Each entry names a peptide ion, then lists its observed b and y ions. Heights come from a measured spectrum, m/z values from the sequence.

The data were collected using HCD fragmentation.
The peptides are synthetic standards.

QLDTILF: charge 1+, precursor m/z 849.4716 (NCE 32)
166.086 40 y1
242.150 73 b2
279.170 38 y2
357.177 53 b3
458.225 100 b4
571.309 33 b5

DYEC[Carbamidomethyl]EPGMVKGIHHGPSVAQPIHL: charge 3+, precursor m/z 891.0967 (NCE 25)
269.161 43 y2
279.098 17 b2
408.140 14 b3
479.298 13 y4
568.171 9 b4
578.317 15 y11²⁺
646.847 7 y12²⁺
678.393 2 y6
697.213 7 b5
731.899 7 y14²⁺
758.832 4 b13²⁺
795.947 5 y15²⁺
827.361 14 b14²⁺
845.481 7 y16²⁺
855.872 11 b15²⁺
911.001 3 y17²⁺
939.512 6 y18²⁺
961.547 9 y9
982.328 3 b8
988.038 100 y19²⁺
1018.568 13 y10
1032.967 2 b19²⁺
1052.560 12 y20²⁺
1081.396 2 b9
1096.996 19 b20²⁺
1132.575 19 y21²⁺
1145.523 2 b21²⁺
1197.096 5 y22²⁺
1202.065 28 b22²⁺

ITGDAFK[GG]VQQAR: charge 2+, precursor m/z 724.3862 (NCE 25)
175.119 18 y1
215.139 23 b2
246.156 19 y2
272.160 2 b3
374.215 37 y3
387.187 19 b4
422.243 2 y6²⁺
458.225 15 b5
495.778 15 y7²⁺
502.273 69 y4
531.296 17 y8²⁺
588.810 13 y9²⁺
601.342 81 y5
605.293 15 b6
617.320 88 y10²⁺
667.844 100 y11²⁺
843.480 71 y6
847.431 30 b7
946.499 24 b8
990.548 65 y7
1061.585 36 y8
1074.558 11 b9
1176.612 9 y9
1202.616 8 b10
1233.633 46 y10
1273.654 7 b11
1334.681 7 y11